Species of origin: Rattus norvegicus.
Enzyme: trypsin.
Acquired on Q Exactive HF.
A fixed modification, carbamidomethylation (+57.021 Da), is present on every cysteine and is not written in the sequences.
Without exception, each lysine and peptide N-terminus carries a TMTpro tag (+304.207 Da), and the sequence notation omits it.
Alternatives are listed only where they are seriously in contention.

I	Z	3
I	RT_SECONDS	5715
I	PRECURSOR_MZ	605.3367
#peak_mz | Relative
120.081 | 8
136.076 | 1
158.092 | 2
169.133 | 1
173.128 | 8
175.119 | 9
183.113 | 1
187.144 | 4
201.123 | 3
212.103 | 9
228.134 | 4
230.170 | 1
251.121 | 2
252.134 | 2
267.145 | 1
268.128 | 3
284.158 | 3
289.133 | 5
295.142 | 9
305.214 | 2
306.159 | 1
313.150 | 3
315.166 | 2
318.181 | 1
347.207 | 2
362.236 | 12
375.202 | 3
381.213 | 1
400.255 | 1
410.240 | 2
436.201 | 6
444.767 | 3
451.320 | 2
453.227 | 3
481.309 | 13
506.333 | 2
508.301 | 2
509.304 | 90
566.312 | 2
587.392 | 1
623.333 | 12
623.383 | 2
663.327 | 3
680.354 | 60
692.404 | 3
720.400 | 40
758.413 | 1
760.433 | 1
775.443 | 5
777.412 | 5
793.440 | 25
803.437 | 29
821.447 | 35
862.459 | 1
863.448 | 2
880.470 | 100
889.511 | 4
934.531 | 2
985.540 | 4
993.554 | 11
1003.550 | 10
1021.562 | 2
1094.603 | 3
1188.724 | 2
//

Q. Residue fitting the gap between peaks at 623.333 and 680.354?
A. The residue mass of glycine (G) is 57.021, which matches the gap of 57.021.

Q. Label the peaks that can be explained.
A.
m/z 175.119: y1
m/z 306.159: y2
m/z 453.227: y3
m/z 566.312: y4
m/z 623.333: y5
m/z 680.354: y6
m/z 793.440: y7
m/z 880.470: y8
m/z 993.554: y9
m/z 1094.603: y10
m/z 362.236: b1
m/z 509.304: b2
m/z 720.400: b4
m/z 821.447: b5
m/z 934.531: b6
m/z 1021.562: b7
m/z 158.092: y1-NH3
m/z 289.133: y2-NH3
m/z 436.201: y3-NH3
m/z 663.327: y6-NH3
m/z 862.459: y8-H2O
m/z 863.448: y8-NH3
m/z 803.437: b5-H2O
m/z 1003.550: b7-H2O
m/z 481.309: a2
m/z 692.404: a4
m/z 173.128: internal IS-CO
m/z 183.113: internal IS-H2O
m/z 201.123: internal IS
m/z 212.103: internal PN
m/z 228.134: internal IGG
m/z 295.142: internal PNT-H2O
m/z 313.150: internal PNT
m/z 315.166: internal SIGG
m/z 318.181: internal GLF
m/z 375.202: internal GGLF
m/z 120.081: Imm-F
m/z 305.214: intact tag

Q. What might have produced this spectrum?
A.
1) GFPNTISIGGLFMR (confident)

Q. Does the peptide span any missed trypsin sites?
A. None.